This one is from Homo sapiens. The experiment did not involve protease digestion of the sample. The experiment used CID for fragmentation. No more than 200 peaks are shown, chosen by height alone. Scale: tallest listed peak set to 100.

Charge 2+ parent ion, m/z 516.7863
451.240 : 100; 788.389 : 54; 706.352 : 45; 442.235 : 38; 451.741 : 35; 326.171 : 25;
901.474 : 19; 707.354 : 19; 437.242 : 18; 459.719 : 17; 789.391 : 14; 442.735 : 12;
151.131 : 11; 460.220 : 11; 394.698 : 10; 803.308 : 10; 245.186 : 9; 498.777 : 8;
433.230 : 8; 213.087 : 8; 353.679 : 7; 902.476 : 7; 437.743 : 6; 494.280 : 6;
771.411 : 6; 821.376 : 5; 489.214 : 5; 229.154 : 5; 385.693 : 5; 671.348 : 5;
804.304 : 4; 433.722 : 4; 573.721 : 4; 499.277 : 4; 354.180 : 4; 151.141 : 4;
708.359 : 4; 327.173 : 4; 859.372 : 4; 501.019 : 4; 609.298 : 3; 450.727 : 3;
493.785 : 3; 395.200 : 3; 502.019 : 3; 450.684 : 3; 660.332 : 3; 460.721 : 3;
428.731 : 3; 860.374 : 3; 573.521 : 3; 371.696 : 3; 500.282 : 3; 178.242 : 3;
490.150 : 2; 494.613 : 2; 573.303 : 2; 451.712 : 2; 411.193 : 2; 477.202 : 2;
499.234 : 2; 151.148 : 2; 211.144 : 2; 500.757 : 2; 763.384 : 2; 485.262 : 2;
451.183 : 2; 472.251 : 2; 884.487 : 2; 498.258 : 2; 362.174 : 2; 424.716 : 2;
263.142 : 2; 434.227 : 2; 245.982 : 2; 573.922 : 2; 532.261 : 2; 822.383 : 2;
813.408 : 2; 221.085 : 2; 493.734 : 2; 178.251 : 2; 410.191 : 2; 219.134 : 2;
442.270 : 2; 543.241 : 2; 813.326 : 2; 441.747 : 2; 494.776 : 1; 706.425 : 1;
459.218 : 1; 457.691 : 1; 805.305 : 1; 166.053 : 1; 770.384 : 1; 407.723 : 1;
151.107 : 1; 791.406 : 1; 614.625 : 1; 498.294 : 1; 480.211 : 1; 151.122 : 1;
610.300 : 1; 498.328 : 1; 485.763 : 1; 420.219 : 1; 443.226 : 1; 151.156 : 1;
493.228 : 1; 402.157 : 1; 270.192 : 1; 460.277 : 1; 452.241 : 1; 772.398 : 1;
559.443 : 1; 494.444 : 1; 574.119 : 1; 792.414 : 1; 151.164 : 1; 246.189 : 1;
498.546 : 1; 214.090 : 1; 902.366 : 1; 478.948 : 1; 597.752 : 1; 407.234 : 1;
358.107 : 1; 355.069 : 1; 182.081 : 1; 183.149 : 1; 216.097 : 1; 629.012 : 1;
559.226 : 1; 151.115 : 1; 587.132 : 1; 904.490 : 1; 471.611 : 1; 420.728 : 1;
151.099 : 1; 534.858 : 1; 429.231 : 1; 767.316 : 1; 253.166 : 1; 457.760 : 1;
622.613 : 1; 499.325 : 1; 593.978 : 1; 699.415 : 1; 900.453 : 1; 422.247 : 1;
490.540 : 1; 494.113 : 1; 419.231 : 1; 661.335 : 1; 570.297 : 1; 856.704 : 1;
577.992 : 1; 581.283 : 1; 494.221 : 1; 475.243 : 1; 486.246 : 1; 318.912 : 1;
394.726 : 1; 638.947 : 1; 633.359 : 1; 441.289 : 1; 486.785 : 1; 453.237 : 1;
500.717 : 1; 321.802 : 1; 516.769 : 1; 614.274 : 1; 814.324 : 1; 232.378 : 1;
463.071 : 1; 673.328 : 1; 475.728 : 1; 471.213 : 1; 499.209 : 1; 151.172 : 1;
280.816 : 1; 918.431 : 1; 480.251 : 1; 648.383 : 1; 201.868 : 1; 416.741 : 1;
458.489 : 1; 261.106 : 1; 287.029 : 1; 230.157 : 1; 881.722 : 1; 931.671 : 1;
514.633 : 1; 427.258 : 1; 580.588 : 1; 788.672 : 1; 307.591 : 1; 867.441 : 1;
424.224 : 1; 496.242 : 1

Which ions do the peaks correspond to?
y2 +IL 245.186
y4 +SQ 460.277
y7 +SDT 763.384
b2 +IR 270.192
b4 +SD 472.251
b5 +T 573.303
b6 +S 660.332
b7 +Q 788.389
b7 2+ 394.698
b8 +I 901.474
b8 2+ 451.240
y4-H2O 442.270
b2-NH3 253.166
b7-H2O 770.384
b7-H2O 2+ 385.693
b8-H2O 2+ 442.235
int SQ 216.097
y2 13C 246.189
b7 2+ 13C 395.200
b8-H2O 2+ 13C 442.735
b8 2+ 13C 451.741
b8 2+ 13C2 452.241
b6 13C 661.335
b7 13C 789.391
b8 13C 902.476

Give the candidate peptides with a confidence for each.
IRSDTSQIL
Estimated probability: 99%

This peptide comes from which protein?
Breast carcinoma-amplified sequence 4 (BCAS4, Q8TDM0), residues 85 to 93.

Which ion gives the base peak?
m/z 451.240: b8 2+, the first 8 residues (IRSDTSQI), charge 2+.